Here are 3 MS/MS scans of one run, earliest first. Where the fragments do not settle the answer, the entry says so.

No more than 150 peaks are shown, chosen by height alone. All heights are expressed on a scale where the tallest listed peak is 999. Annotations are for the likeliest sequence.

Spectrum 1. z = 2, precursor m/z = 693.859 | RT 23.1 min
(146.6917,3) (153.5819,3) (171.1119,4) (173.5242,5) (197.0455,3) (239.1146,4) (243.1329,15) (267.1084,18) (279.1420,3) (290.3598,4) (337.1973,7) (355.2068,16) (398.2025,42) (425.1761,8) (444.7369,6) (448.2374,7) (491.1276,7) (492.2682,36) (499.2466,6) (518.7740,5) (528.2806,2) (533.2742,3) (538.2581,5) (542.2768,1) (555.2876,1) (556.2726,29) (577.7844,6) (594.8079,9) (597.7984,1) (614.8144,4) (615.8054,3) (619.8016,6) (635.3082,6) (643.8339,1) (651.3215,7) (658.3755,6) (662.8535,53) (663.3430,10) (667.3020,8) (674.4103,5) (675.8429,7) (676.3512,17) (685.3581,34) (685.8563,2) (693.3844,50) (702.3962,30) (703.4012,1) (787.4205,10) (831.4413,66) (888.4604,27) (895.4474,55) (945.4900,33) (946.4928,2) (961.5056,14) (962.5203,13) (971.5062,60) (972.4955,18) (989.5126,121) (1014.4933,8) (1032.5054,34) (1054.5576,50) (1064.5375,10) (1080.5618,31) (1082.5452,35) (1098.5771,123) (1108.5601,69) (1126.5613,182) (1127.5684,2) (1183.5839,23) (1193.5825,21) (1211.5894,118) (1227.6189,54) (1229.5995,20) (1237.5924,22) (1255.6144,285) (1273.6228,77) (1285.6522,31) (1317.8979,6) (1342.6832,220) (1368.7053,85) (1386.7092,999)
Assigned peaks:
ion	m/z
y3	398.2025
y4	499.2466
y5	556.2726
y8	895.4474
y9	1032.5054
y10^2	594.8079
y11	1285.6522
b3	355.2068
b4	492.2682
b6	702.3962
b7	831.4413
b8	888.4604
b8^2	444.7369
b9	989.5126
b10	1126.5613
b11	1255.6144
y2-H2O	243.1329
y5-H2O	538.2581
y6-H2O	667.3020
y9-H2O	1014.4933
b3-H2O	337.1973
b9-H2O	971.5062
b9-NH3	972.4955
b10-H2O	1108.5601
b11-H2O	1237.5924
b11-NH3^2	619.8016
a2	171.1119
a6	674.4103
a10	1098.5771
a11	1227.6189
precursor	1386.7092
int(EGTH)	425.1761
int(PLEGTH)	635.3082
b6 isotope	703.4012
b10 isotope	1127.5684
Best hit: TPRHPLEGTHEL (99%)
Formula: C60H95N19O19
Intensity explained: 70%
Cleavages seen: 10 of 11

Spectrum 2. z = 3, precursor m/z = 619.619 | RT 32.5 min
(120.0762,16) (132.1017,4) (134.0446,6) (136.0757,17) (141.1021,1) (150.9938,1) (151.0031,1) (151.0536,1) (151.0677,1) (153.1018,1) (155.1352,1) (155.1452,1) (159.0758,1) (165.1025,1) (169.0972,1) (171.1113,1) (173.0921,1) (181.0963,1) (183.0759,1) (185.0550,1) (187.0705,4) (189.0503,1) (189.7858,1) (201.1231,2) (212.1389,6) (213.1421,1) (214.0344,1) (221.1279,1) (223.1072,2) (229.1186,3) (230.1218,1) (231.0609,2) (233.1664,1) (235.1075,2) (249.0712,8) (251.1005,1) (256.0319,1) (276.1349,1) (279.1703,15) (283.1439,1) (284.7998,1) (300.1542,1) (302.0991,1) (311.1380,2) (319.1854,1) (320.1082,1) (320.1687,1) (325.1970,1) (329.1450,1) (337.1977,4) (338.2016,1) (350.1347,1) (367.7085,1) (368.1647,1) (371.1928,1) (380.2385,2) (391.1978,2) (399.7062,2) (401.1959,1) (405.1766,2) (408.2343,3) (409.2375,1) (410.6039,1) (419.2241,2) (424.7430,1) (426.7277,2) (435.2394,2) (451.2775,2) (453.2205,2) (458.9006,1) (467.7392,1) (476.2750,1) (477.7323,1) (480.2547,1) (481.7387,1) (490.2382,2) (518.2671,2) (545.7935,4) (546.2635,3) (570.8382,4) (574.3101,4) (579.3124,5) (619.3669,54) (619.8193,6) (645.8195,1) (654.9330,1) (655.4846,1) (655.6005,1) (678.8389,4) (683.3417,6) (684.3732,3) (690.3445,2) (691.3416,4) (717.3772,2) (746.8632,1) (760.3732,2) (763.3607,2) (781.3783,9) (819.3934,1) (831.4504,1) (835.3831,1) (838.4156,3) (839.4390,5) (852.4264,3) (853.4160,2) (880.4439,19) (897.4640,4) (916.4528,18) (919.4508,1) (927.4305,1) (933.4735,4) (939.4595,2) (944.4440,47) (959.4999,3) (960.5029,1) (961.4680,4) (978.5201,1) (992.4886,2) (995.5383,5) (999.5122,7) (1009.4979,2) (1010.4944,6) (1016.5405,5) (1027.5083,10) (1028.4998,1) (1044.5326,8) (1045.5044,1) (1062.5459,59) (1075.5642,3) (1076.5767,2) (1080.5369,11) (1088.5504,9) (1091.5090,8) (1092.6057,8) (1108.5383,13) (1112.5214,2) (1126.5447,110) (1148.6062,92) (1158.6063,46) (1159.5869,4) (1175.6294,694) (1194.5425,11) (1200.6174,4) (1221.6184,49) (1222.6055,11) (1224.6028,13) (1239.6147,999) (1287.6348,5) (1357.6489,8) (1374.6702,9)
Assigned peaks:
ion	m/z
y1	134.0446
y2	249.0712
y3	320.1082
b6	684.3732
b7	831.4504
b8	959.4999
b8^2	480.2547
b9	1088.5504
b10	1159.5869
b11	1287.6348
b12	1374.6702
y2-H2O	231.0609
y3-H2O	302.0991
b12-NH3	1357.6489
b12-H2O^2	678.8389
b13-H2O^2	760.3732
b15-H2O^2	853.4160
immonium Y	136.0757
b8 isotope	960.5029
Best hit: NKRAVDFQEAQSYADD (60%); other (40%)

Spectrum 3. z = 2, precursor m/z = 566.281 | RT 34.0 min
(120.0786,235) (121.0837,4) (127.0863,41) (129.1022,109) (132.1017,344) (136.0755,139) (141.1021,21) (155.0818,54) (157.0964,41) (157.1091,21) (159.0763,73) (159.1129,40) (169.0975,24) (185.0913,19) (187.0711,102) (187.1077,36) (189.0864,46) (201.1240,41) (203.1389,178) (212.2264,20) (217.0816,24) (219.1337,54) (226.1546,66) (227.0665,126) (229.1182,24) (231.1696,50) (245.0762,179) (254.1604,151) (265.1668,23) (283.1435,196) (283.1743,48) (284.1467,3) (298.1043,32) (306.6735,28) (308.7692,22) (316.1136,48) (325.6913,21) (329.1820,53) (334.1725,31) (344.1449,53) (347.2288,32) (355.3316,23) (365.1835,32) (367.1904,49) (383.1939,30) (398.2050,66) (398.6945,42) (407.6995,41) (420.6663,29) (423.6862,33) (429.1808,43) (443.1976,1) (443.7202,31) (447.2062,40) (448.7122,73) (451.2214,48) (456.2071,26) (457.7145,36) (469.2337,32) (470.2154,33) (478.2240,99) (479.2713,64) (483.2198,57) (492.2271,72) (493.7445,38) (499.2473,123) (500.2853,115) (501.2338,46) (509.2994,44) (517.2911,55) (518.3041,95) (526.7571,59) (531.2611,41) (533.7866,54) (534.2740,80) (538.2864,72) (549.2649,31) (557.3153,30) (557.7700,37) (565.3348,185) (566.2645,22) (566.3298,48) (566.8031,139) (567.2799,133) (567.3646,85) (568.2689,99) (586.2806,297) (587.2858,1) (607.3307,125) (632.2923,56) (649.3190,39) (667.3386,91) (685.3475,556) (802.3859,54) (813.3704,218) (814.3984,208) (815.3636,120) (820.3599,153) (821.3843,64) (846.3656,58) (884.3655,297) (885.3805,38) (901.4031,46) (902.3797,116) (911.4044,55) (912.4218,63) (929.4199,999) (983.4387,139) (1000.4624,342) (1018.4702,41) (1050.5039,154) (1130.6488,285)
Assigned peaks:
ion	m/z
y1	132.1017
y2	203.1389
y4	447.2062
b2	155.0818
b3	283.1743
b4	398.2050
b5	499.2473
b6	586.2806
b7	685.3475
b8	814.3984
b8^2	407.6995
b9	929.4199
b10	1000.4624
b3-H2O	265.1668
b6-H2O	568.2689
b7-H2O	667.3386
b7-H2O^2	334.1725
b8-H2O^2	398.6945
b9-H2O	911.4044
b9-H2O^2	456.2071
b10-NH3	983.4387
b10-NH3^2	492.2271
a2	127.0863
precursor-NH3^2	557.7700
int(DA-CO)	159.0763
int(SV-CO)	159.1129
int(SV-H2O)	169.0975
int(DA)	187.0711
int(SV)	187.1077
int(TS)	189.0864
int(VE-CO)	201.1240
int(DT)	217.0816
int(PK)	226.1546
int(ED-H2O)	227.0665
int(VE)	229.1182
int(ED)	245.0762
int(EDA-H2O)	298.1043
int(EDA)	316.1136
int(VED)	344.1449
b6 isotope	587.2858
Best hit: GPKDTSVEDAL (99%)
Formula: C47H78N12O20
Intensity explained: 48%
Cleavages seen: 9 of 10

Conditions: Origin (species): Homo sapiens. The study identifies influenza B virus peptides presented by HLA-B*07:02, -B*08:01 and -B*35:01, using C1R B-lymphoblastoid cells transfected with each allele, infected with influenza B or left uninfected, and profiling HLA class I immunopeptidomes. This deposit holds the uninfected C1R.B*07:02 and C1R.B*35:01 samples, each split into 9 peptide fraction pools. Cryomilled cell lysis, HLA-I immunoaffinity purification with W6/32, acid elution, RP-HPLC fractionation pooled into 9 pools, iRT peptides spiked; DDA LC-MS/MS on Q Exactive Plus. Experimental condition: strain: C1R.B*07:02; material: B-lymphoblastoid cells; genotype: transfected with HLA-B*07:02; treatment: uninfected; extract: HLA class I peptides immunopurified with W6/32 antibody; fraction: pool 2. Keep in mind that nobody digested this sample with a protease before measuring it.